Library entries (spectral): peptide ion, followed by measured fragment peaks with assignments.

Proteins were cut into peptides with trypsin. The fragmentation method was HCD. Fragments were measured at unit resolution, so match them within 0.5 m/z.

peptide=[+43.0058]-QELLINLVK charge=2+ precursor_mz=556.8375
129.1|257 (y1-H2O)
130.1|175
144.1|418 (a1)
147.0|280 (y1)
155.0|226
172.1|999 (b1)
199.2|147
200.2|183
227.2|308
228.1|583 (y2-H2O)
239.1|147
243.2|174
246.2|347 (y2)
256.0|490
284.1|621 (b2-NH3)
301.1|500 (b2)
327.2|259
341.1|964 (y3-H2O)
351.2|240
356.2|131
357.1|97
359.2|235 (y3)
369.1|436
397.1|293 (b3-NH3)
414.2|110 (b3)
426.2|180
440.3|117
454.3|367
456.3|130 (y4-NH3)
473.3|463 (y4)
521.0|122
539.0|123
586.3|772 (y5)
587.3|212 (y5 isotope)
693.4|117
699.5|669 (y6)
700.4|271 (y6 isotope)
812.5|284 (y7)
813.5|113 (y7 isotope)
941.6|265 (y8)
Confidence: 0.85